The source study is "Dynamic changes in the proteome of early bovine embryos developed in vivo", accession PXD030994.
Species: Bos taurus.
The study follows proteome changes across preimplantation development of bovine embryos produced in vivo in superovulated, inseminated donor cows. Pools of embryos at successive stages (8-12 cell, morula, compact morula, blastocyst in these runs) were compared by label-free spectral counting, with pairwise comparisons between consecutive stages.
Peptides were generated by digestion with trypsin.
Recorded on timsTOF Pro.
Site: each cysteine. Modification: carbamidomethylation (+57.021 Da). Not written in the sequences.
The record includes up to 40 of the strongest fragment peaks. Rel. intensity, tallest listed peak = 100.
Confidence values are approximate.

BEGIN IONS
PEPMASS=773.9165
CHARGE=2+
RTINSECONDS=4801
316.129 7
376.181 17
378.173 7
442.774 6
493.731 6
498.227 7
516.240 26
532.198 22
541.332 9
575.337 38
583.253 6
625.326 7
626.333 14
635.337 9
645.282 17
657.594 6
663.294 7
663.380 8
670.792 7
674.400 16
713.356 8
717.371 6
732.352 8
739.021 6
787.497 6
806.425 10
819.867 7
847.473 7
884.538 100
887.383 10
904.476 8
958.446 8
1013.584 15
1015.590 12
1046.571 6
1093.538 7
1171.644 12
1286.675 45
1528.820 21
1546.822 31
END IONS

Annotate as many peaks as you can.
575.34 (y5), 674.40 (y6), 787.50 (y7), 884.54 (y8), 442.77 (y8^2+), 1013.58 (y9), 1171.64 (y11), 1286.68 (y12), 717.37 (y13^2+), 376.18 (b3), 663.29 (b6), 635.34 (y12-NH3^2+), 516.24 (b5-H2O), 645.28 (b6-H2O), 1546.82 (prec)

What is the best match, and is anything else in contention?
1) LFDGTEPIVLDSLK (0.99)